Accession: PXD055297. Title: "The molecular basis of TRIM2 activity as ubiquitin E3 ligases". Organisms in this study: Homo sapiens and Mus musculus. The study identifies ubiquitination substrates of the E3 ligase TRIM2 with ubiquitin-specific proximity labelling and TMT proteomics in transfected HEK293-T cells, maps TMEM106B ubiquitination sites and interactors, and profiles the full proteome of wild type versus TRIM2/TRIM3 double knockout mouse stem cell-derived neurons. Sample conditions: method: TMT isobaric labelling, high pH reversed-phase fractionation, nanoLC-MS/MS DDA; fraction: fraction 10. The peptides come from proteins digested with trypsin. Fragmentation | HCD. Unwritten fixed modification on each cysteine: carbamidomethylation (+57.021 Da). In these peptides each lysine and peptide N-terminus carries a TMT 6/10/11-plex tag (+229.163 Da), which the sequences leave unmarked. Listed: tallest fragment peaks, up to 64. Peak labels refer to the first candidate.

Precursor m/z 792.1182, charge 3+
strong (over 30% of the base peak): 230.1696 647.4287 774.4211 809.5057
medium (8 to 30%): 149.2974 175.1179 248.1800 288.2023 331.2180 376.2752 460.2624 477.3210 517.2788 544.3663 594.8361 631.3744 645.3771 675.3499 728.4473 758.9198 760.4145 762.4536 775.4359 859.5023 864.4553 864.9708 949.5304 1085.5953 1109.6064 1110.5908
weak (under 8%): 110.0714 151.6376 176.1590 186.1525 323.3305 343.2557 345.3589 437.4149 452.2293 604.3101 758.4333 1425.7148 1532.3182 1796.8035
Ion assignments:
m/z 230.17: whole tag
m/z 331.22: b1
m/z 376.28: y1
m/z 460.26: b2
m/z 477.32: y2
m/z 645.38: b9^2
m/z 647.43: y4
m/z 758.43: b11^2
m/z 762.45: y5
m/z 859.50: y6
m/z 864.46: b13^2
m/z 949.53: b15^2
m/z 1085.60: y8
Top candidate: TEAATTAGKPEPN[Deamidated]AVTK 98%
PTMs: deamidation on N13
Precursor mass error: -1.4 ppm
Intensity explained: 44%
Cleavages seen: 8 of 16
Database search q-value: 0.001
Source protein: Microtubule-associated protein 4 (Map4, P27546)
Neutral mass: 2373.333 Da
Order taken from the database: A3-K9, P10-E11, A14-V15